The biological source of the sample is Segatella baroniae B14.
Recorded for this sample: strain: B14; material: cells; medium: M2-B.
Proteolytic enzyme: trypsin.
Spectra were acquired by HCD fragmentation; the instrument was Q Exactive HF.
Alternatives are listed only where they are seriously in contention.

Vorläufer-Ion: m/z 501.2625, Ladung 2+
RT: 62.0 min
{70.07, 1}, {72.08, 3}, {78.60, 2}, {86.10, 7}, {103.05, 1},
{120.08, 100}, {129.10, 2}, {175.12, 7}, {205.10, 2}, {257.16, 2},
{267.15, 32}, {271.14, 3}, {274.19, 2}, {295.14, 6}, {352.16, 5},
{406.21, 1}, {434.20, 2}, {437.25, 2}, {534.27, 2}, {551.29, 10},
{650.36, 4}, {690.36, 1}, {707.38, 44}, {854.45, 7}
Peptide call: FFGVNYVR
ID confidence: near certain
Runners-up: n/a
Modified residues: none
Chemical formula: C49H68N12O11
Cleavages seen: 7 of 7
From protein: Uncharacterized protein (PBR_1709, D8DV93)
Location: 810-817
Taxon: Segatella baroniae
Assignments: imm(V) (72.08), imm(F) (120.08), y1 (175.12), int. FG (205.10), y2-17 (257.16), a2 (267.15), int. GVN (271.14), y2 (274.19), b2 (295.14), b3 (352.16), int. GVNY (434.20), y3 (437.25), y4-17 (534.27), y4 (551.29), y5 (650.36), y6-17 (690.36), y6 (707.38), y7 (854.45)